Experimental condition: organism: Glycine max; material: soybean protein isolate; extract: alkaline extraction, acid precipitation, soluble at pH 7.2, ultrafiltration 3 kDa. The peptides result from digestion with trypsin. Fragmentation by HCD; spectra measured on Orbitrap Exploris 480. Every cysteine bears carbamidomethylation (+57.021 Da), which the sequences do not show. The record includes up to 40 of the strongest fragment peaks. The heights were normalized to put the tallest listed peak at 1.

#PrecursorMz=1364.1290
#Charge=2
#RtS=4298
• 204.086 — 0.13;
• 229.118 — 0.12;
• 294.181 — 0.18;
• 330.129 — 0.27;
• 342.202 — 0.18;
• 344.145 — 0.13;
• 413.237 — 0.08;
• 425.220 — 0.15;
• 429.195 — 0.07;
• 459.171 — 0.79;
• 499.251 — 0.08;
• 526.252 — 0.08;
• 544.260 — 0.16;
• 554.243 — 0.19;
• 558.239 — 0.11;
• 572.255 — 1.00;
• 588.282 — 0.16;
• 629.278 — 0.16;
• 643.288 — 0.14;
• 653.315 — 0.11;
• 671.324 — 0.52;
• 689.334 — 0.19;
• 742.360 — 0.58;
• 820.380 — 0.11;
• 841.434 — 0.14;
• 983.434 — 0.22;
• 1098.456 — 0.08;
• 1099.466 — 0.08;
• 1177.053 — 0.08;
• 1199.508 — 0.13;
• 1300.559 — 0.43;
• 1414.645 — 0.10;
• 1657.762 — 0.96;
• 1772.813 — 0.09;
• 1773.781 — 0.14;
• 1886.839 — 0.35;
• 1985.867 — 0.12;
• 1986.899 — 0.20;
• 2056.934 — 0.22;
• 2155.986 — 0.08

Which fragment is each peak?
572.255  b5
1657.762  y13
459.171  b4
742.360  b7
671.324  b6
1300.559  y10
1886.839  y15
330.129  b3
2056.934  y17
983.434  y7
554.243  b5-H2O
689.334  y5
294.181  y2
342.202  int VEL
588.282  y4
544.260  a5
425.220  y3
841.434  b8
1199.508  y9
344.145  int DVE
229.118  int VE
653.315  b6-H2O
820.380  y6
1099.466  y8+i
2155.986  y18
1098.456  y8
413.237  int ELVA

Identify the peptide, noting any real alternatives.
1. DDVELVAVNDPFITTDYMTYMFK, probability 0.99

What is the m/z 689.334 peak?
m/z 689.334 is due to y5, that is, the last 5 residues (TYMFK), charge 1+.

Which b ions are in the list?
b3, b4, b5, b6, b7 and b8.

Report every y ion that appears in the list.
y2, y3, y4, y5, y6, y7, y8, y9, y10, y13, y15, y17 and y18.

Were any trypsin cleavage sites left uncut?
No missed cleavages.